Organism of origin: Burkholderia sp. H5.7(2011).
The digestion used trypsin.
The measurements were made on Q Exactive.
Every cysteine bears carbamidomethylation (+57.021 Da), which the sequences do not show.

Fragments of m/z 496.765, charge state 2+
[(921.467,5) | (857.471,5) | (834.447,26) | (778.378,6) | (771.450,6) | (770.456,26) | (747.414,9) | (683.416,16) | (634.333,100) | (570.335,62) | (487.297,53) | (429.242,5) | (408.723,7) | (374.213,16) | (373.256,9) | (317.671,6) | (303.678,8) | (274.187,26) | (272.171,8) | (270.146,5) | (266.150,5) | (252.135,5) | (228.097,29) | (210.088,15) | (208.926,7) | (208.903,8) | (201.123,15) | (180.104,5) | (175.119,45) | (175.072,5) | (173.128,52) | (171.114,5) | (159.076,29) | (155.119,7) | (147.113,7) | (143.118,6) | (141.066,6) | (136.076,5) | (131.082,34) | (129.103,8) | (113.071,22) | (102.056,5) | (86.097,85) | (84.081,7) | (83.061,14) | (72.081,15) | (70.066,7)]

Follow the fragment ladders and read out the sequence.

Since the precursor at m/z 496.765 has charge 2+, its neutral mass is 991.515 Da.

Start at 19.018 (water plus a proton) and follow the y series from the C-terminus:
y1 175.119: +156.101 = R
y2 274.187: +99.068 = V
y3 373.256: +99.069 = V
y4 487.297: +114.041 = N
y5 634.333: +147.036 = M(+15.99)
y6 747.414: +113.081 = L/I
y7 834.447: +87.033 = S
The last y ion falls 158.08 short of MH+, which corresponds to a gap that may be A + S, or G + T (this step gives no order)

From these steps alone: [gap 158.08]SLM(+15.99)NVVR. I and L are not distinguished.

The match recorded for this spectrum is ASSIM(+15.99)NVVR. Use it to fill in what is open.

158.08 = AS (calculated 158.069)
The whole peptide comes to 991.512 Da, against 991.515 measured.

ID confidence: confident, 99%
Fragment matches:
72.081 → imm(V)
86.097 → imm(L/I)
131.082 → a2
141.066 → b2-H2O
159.076 → b2
173.128 → int SI-CO
175.072 → int SS
175.119 → y1
201.123 → int SI
228.097 → b3-H2O
274.187 → y2
317.671 → y5++
373.256 → y3
374.213 → y6++
408.723 → y7-H2O++
487.297 → y4
570.335 → y5-CH4SO
634.333 → y5
683.416 → y6-CH4SO
747.414 → y6
770.456 → y7-CH4SO
834.447 → y7